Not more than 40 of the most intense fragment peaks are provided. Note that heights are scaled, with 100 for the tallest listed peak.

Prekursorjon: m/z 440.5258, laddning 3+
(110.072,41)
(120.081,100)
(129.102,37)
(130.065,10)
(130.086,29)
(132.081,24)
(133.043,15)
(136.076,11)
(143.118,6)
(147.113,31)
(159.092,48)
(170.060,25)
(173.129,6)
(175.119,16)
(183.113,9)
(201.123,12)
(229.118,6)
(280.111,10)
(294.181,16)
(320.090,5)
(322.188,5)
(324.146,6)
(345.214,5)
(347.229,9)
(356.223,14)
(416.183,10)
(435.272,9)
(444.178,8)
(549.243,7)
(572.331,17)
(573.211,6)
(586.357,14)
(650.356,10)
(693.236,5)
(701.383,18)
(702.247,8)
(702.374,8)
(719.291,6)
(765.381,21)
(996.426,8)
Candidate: WHHEEC[Carbamidomethyl]FFK (prob. 99%)
Modifications: carbamidomethylation on C6
Chemical formula: C62H78N16O15S
Error: +0.2 ppm
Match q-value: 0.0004
Termini: one end was not made by the enzyme
Residues whose order the peaks leave open: W1-H2, H3-E5, C6-F7
Ions assigned: immonium H at 110.072, immonium F at 120.081, y_1-H2O+ at 129.102, y_1-NH3+ at 130.086, immonium C(cam) at 133.043, y_1+ at 147.113, immonium W at 159.092, y_2+ at 294.181, b_2+ at 324.146, b_5+ at 719.291, y_7+ at 996.426

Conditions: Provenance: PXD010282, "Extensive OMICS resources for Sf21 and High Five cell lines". Species listed for the study: Spodoptera frugiperda and Trichoplusia ni. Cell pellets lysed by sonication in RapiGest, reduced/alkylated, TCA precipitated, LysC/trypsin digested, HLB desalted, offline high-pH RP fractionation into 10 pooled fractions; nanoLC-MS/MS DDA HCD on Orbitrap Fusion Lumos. Experimental condition: strain: Sf21; material: cells; extract: tryptic peptides, high pH reversed-phase prefractionated; method: MaxQuant Andromeda peak list, HCD FTMS. Cleaved with trypsin. Fragment peaks have been charge-reduced to 1+ wherever their charge could be determined.